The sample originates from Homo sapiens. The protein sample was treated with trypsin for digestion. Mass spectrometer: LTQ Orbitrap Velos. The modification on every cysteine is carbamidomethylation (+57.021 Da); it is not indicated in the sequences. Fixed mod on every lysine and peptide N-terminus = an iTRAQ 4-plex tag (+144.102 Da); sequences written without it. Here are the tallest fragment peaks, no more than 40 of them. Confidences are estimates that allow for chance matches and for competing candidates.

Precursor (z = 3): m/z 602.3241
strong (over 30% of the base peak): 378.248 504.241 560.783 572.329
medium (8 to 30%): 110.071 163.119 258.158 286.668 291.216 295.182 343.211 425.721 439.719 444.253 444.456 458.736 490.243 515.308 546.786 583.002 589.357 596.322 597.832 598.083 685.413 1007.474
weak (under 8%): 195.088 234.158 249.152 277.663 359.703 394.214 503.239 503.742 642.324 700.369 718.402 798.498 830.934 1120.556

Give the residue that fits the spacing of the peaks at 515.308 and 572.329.
A gap of 57.021 fits glycine (G), residue mass 57.021.

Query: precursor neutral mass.
From (m/z − 1.00728) × 3 we get 1803.950 Da.

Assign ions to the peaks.
Imm-H 110.071 | internal-GH 195.088 | y3-H2O(2+) 249.152 | y3(2+) 258.158 | y4-H2O(2+) 277.663 | y4(2+) 286.668 | y1 291.216 | b3(2+) 295.182 | y5(2+) 343.211 | b4(2+) 359.703 | y2 378.248 | b5(2+) 439.719 | b6(2+) 504.241 | y3 515.308 | b7(2+) 560.783 | y4 572.329 | b3 589.357 | precursor-H2O(3+) 596.322 | y5 685.413 | b4 718.402 | y6 798.498 | b6 1007.474 | b7 1120.556

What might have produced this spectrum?
KGDECELLGHSK 99%

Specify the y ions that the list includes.
y1, y2, y3, y4, y5 and y6.

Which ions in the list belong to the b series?
b3, b4, b5, b6 and b7.